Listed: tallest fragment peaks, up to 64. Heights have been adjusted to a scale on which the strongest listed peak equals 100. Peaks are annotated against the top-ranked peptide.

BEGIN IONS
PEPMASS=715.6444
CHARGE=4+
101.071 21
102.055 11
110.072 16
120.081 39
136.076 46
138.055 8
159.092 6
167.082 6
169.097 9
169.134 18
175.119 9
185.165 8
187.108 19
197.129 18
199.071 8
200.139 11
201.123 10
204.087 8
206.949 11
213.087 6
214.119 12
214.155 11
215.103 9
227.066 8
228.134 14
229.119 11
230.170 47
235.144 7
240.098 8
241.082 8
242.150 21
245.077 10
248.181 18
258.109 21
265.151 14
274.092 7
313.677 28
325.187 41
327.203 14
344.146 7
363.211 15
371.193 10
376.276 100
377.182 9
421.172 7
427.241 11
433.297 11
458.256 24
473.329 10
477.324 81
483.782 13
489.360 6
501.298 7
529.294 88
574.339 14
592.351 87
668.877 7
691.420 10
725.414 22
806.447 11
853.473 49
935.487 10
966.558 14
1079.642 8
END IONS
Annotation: 376.28 -> y1 | 477.32 -> y2 | 592.35 -> y3 | 691.42 -> y4 | 806.45 -> y5 | 935.49 -> y6 | 458.26 -> b2 | 529.29 -> b3 | 725.41 -> b5 | 853.47 -> b6 | 966.56 -> b7 | 1079.64 -> b8 | 574.34 -> y3-18 | 501.30 -> a3 | 169.10 -> internal-AP | 169.13 -> internal-PV-28 | 187.11 -> internal-DV-28 | 197.13 -> internal-PV | 200.14 -> internal-VQ-28 | 201.12 -> internal-VE-28 | 214.12 -> internal-VN | 214.16 -> internal-QI-28 | 215.10 -> internal-DV | 227.07 -> internal-ED-18 | 228.13 -> internal-VQ | 229.12 -> internal-VE | 240.10 -> internal-QE-18 | 242.15 -> internal-QI | 245.08 -> internal-ED | 258.11 -> internal-QE | 325.19 -> internal-PVQ | 327.20 -> internal-VNL | 344.15 -> internal-VED | 371.19 -> internal-LQE | 377.18 -> internal-YVN | 421.17 -> internal-QEY | 101.07 -> immonium Q | 102.06 -> immonium E | 136.08 -> immonium Y | 230.17 -> tag ion
Proposed sequence: [+229.1629]-NNAPVQILQEYVNLVEDVDTK[+229.1629]
Estimated probability: 0.99
Molecular formula: C121[13C]8H209N29[15N]2O41 | Theoretical neutral mass: 2858.5431 Da | Precursor error: +1.9 ppm | Share of listed intensity explained: 77% | From protein: Spermatogenesis-defective protein 39 homolog (VIPAS39, Q9H9C1) | Position in protein: 417-437 | Protein's organism: Homo sapiens | Order not shown by the fragments: N1-N2, P4-V5, Q9-V15

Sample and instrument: The biological source of the sample is Homo sapiens. The experiment used Q Exactive as its mass spectrometer.